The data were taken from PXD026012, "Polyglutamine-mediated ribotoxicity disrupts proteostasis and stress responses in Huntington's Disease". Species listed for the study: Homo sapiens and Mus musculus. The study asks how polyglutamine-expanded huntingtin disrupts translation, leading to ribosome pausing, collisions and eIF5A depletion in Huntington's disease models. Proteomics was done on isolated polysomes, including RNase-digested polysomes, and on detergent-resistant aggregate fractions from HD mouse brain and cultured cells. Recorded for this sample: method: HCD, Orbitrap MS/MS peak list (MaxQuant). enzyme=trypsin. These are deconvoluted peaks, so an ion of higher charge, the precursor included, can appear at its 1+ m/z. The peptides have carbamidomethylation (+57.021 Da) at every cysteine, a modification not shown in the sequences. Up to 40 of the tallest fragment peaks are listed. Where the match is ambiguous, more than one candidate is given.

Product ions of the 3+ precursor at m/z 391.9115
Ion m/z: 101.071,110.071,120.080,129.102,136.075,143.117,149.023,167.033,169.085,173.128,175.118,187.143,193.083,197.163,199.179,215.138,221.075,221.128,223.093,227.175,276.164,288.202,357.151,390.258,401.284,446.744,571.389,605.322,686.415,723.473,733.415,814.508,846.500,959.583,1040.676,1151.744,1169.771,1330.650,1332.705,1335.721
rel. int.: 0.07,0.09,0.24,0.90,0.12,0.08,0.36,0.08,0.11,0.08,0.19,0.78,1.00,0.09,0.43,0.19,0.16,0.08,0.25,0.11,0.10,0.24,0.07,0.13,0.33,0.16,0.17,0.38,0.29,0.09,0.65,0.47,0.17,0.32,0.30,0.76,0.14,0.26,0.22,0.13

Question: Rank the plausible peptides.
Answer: TLLIKTVETR
Assignment confidence: 99%

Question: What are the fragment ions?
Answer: 187.143 = a_2, 733.415 = y_6, 605.322 = y_5, 959.583 = y_8, 215.138 = b_2, 175.118 = y_1, 846.500 = y_7, 276.164 = y_2

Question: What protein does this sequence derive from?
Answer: Vimentin (VIM, P08670, Homo sapiens), residues 441 to 450; the same sequence is also encoded elsewhere (other genes: 1).